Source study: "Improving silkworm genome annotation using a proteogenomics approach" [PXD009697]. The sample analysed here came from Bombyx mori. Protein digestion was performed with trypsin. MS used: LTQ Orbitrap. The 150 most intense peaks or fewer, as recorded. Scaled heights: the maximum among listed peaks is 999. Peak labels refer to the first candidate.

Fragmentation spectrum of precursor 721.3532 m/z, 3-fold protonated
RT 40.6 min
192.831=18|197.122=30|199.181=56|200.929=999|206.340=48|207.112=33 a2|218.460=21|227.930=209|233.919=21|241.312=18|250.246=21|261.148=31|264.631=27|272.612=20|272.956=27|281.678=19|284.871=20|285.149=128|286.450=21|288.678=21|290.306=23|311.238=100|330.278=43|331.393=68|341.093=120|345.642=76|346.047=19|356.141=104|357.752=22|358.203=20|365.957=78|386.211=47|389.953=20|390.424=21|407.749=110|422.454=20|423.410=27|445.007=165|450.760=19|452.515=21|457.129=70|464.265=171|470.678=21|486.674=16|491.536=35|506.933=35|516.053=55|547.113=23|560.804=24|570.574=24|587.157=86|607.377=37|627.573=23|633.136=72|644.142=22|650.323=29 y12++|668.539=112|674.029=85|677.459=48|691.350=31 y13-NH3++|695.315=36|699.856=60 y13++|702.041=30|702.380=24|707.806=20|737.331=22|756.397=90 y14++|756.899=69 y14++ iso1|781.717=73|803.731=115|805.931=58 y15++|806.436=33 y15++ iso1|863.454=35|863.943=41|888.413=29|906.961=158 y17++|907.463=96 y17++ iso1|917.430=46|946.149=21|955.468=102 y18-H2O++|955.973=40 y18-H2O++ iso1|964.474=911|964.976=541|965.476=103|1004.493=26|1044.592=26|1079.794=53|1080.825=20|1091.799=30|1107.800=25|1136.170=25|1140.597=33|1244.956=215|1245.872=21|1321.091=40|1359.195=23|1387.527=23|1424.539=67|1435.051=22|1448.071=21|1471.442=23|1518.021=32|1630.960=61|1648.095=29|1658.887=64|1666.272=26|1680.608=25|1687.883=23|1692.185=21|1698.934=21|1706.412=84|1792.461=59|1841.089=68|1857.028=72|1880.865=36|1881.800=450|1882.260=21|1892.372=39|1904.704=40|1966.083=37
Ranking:
1) SFDSDVLVTDIADADKEPPK [more likely than not]
Observed mass: 2161.038 Da